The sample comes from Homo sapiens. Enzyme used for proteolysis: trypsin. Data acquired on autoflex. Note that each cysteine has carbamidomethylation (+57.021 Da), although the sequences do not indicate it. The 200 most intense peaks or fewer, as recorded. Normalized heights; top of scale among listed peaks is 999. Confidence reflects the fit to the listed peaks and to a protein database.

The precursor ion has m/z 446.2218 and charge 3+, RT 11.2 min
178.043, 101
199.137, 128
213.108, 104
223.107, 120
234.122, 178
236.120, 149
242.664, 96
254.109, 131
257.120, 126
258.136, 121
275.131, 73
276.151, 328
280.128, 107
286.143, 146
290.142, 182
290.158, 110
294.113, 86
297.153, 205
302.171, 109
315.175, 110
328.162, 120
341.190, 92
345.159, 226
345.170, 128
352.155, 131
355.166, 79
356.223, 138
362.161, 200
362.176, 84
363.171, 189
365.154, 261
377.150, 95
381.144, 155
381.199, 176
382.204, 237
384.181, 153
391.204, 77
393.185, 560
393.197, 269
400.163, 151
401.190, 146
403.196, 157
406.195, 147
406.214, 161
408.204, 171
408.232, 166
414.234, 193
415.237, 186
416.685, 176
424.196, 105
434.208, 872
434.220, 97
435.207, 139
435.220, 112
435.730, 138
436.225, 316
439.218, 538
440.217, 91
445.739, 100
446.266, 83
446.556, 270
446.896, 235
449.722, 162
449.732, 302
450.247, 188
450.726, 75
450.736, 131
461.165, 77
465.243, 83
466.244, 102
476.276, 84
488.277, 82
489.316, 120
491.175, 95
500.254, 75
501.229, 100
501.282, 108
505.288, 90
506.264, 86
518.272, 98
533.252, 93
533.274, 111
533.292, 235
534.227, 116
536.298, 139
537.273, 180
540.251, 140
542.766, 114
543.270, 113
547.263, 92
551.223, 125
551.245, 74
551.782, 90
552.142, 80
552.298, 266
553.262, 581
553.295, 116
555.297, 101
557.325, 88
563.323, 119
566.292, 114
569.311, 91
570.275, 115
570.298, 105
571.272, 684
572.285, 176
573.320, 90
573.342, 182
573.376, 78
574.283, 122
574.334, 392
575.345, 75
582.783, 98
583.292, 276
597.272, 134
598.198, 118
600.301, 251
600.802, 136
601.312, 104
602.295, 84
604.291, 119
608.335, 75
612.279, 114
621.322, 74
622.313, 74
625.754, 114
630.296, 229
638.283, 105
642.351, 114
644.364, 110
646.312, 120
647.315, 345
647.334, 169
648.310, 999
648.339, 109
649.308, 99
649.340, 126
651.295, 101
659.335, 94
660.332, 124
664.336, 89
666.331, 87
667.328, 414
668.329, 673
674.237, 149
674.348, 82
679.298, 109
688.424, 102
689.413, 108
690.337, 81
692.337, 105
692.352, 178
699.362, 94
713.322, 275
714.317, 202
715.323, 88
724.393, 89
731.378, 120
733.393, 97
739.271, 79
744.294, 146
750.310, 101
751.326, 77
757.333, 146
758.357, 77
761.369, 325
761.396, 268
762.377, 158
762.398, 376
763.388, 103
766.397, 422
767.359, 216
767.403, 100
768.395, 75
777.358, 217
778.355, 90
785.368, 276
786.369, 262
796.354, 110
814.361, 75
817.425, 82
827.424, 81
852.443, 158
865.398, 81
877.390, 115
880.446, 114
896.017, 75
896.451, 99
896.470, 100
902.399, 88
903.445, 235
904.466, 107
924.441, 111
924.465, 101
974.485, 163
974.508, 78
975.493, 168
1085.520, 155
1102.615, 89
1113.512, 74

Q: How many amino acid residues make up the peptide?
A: A total of 11 residues.

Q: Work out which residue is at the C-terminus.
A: Lysine (K).

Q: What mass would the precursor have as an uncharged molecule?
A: The m/z less the proton mass (1.00728), all multiplied by 3, is 1335.644 Da.

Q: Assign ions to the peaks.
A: 276.15 -> y2 | 286.14 -> b5^2 | 297.15 -> PQA internal | 345.17 -> b3-H2O | 363.17 -> b3 | 384.18 -> b7-H2O^2 | 393.19 -> b7^2 | 406.20 -> IYE internal | 406.21 -> a4 | 434.21 -> b4 | 436.23 -> QAHV internal | 439.22 -> y3 | 440.22 -> y3 isotope | 449.73 -> b8^2 | 465.24 -> HVDI internal | 542.77 -> y9-H2O^2 | 543.27 -> a5 | 551.78 -> y9^2 | 552.30 -> y4 | 553.26 -> b5-H2O | 571.27 -> b5 | 600.30 -> y10^2 | 600.80 -> y10^2 isotope | 667.33 -> y5 | 766.40 -> y6 | 767.36 -> b7-H2O | 767.40 -> y6 isotope | 785.37 -> b7 | 786.37 -> b7 isotope | 880.45 -> b8-H2O | 903.45 -> y7 | 974.49 -> y8 | 975.49 -> y8 isotope | 1085.52 -> y9-NH3

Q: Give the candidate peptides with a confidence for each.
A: HPQAHVDIYEK (99%)

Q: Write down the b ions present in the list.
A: b3, b4, b5, b7 and b8.

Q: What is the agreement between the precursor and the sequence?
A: That is an error of -10.1 ppm, since the calculated m/z is 446.2263.